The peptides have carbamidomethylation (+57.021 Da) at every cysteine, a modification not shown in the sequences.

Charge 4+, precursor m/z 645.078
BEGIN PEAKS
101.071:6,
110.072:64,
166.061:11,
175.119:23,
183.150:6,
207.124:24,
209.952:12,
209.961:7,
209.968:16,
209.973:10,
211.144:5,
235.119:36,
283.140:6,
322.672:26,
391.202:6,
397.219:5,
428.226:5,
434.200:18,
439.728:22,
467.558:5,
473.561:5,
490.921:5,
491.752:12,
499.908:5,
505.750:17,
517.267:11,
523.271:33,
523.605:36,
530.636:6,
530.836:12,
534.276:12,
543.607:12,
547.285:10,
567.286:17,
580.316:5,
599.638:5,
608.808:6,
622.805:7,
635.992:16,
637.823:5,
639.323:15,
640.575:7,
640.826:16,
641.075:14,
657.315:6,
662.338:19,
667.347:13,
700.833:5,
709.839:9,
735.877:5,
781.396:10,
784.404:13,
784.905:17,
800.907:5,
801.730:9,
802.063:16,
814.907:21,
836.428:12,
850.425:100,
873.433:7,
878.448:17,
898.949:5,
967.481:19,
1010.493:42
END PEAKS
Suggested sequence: SPSRPHPGGHPHSSPLAPHPISGDR
Posterior probability: 0.99
Elemental formula: C111H169N39O33; Calculated monoisotopic mass: 2576.2745 Da; Backbone bonds with an ion: 14 of 24; Species: Homo sapiens; Precursor neutral mass: 2576.283 Da; Residues whose order the peaks leave open: S1-R4, P5-H6, P7-G9, P15-L16, S22-D24
Ions assigned:
b17^2	850.425
Imm-H	110.072
b10	1010.493
int. PH	235.119
y15^3 isotope	523.605
y15^3	523.271
y6^2	322.672
int. PH-CO	207.124
y1	175.119
y8^2	439.728
b16^2	814.907
b19^2	967.481
b6	662.338
y4	434.200
b10^2	505.750
y15^2 isotope	784.905
y8	878.448
b17^3	567.286
parent-NH3^4	640.826
b24^3 isotope	802.063
y19^3	639.323
parent-NH3^4 isotope	641.075
y15^2	784.404
y13^2	667.347
b16^3	543.607
y7	781.396
y5	547.285
b24^3	801.730
b14^2	709.839
b12^2	622.805
parent-H2O^4	640.575
b9	873.433
int. PL-CO	183.150
b13-H2O^2	657.315
y7^2	391.202
b4	428.226
b18^3	599.638
y11^2	580.316
b18^2	898.949
y14^3	490.921
b14-H2O^2	700.833
b14^3	473.561
int. PL	211.144
y14^2	735.877

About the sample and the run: In terms of species, the sample is from Homo sapiens. Conditions of this sample: strain: U2OS; material: cells; method: Q Exactive HF; fraction: F6. Proteins were cut into peptides with trypsin. Fragmented using HCD.